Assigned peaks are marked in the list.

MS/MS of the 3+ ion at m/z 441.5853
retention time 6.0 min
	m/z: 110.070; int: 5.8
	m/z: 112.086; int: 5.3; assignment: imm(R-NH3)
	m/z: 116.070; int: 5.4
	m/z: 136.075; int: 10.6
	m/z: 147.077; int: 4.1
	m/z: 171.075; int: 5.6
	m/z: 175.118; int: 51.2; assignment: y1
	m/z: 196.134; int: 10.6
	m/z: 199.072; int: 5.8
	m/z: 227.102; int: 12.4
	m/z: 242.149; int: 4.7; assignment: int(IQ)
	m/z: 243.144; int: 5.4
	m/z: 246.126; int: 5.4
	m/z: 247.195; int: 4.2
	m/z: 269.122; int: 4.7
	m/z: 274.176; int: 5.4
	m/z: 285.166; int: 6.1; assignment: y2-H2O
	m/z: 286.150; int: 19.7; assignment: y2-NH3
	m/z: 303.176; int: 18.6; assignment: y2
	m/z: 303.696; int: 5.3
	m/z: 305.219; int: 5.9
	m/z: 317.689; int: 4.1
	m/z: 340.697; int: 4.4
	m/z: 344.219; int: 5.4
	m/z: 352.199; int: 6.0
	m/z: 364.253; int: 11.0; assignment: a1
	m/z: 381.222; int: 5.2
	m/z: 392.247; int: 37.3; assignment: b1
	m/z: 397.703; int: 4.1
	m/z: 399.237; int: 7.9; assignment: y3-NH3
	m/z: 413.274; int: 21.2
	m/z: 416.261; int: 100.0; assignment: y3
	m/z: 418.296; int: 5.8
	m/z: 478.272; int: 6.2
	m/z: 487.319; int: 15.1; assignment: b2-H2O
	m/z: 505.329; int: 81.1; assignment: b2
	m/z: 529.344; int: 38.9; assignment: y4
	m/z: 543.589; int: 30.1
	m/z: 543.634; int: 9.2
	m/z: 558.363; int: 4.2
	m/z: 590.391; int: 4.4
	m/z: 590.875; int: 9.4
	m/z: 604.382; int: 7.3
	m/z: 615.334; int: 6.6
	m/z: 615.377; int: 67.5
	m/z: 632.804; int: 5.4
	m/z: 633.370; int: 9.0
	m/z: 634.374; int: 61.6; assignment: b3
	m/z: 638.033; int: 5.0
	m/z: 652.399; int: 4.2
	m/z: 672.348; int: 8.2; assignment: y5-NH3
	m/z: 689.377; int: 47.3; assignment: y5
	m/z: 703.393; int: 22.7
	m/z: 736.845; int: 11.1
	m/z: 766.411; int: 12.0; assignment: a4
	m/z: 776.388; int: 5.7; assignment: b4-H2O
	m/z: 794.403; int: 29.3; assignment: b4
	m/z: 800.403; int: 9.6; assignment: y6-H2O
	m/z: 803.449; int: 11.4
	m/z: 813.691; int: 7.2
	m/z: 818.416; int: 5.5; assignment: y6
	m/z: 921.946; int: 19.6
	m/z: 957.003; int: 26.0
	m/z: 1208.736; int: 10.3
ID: (tmtpro)-SLEC(cam)IIQR
Conf.: 0.99
Modified residues: a TMTpro tag on the N-terminus and carbamidomethylation on C4
Elemental formula: C50[13C]7H100N14[15N]2O17S
Calculated monoisotopic mass: 1321.7349 Da
Precursor mass error: -0.6 ppm
Matched intensity: 57%
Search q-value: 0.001
Organism: Homo sapiens
Neutral mass: 1321.734 Da
Residues whose order the peaks leave open: none

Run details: The sample comes from Homo sapiens. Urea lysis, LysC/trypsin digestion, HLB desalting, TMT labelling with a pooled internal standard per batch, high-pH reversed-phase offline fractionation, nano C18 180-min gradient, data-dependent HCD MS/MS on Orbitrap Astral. Recorded for this sample: run type: fraction series; material: spinal cord tissue; extract: high-pH reversed-phase peptide fraction; fraction: 86. The protease here was trypsin. Fragment spectra were generated by HCD and measured on Orbitrap Astral.